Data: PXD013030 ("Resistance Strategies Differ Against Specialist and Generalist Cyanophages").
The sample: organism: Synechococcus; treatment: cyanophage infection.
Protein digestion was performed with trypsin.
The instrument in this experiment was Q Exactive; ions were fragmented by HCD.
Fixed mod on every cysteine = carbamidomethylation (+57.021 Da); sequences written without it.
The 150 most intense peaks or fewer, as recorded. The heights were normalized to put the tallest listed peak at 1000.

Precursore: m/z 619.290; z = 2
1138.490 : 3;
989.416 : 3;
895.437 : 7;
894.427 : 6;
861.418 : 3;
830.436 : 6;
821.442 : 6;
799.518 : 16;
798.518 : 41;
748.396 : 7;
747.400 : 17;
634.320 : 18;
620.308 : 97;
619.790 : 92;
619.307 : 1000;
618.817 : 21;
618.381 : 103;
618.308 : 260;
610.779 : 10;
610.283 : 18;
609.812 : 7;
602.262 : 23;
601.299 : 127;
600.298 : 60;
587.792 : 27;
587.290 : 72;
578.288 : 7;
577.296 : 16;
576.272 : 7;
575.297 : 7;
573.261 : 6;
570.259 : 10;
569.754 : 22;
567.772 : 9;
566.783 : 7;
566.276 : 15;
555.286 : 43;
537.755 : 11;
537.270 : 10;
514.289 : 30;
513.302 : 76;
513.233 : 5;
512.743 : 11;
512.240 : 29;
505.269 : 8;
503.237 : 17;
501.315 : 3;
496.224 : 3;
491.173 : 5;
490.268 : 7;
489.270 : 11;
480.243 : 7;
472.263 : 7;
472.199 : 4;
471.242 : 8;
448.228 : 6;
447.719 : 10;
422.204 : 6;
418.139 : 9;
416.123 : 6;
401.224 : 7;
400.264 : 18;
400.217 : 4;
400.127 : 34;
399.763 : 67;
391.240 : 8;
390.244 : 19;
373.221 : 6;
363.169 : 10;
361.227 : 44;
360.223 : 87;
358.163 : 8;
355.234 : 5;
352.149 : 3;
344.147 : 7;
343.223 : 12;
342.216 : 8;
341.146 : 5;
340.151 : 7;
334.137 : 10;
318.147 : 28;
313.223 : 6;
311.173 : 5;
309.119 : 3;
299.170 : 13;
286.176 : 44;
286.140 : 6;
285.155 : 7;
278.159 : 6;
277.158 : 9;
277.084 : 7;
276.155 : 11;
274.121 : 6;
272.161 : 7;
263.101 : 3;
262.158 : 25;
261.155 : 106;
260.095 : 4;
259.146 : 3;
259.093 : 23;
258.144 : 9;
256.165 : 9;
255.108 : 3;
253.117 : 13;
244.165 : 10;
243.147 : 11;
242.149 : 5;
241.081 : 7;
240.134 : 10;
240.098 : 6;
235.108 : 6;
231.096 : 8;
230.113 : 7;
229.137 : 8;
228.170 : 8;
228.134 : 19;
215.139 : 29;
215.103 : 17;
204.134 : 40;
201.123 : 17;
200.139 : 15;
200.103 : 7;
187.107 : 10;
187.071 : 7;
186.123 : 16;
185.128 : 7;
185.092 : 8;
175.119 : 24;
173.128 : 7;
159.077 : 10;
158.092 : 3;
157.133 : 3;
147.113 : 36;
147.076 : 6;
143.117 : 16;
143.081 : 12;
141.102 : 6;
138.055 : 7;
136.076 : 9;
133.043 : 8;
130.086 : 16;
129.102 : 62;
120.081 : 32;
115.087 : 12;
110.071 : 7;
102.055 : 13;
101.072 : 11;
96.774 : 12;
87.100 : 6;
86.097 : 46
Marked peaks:
y1: 147.113
y3: 390.244
y4: 505.269
y5: 634.320
y6: 747.400
y7: 894.427
y7²⁺: 447.719
y8²⁺: 512.240
y9: 1138.490
y9²⁺: 569.754
b2: 215.103
b3: 344.147
b4: 491.173
y1-H2O: 129.102
y1-NH3: 130.086
y3-NH3: 373.221
y7-CH4SO: 830.436
y8-CH4SO²⁺: 480.243
y8-H2O²⁺: 503.237
y9-CH4SO²⁺: 537.755
a2: 187.107
prec-CH4SO²⁺: 587.290
prec-H2O²⁺: 610.283
imm(L/I): 86.097
imm(E): 102.055
imm(L/I) 13C: 87.100
y8²⁺ 13C: 512.743
y9²⁺ 13C: 570.259
prec-CH4SO²⁺ 13C: 587.792
prec-H2O²⁺ 13C: 610.779
y6 13C: 748.396
y7 13C: 895.437
First choice: VDEM[Oxidation]LEDSRK
Probability correct: 90%
Modifications: oxidation on M4; Elemental formula: C49H84N14O21S; Monoisotopic mass: 1236.5656 Da; Bonds covered: 8 of 9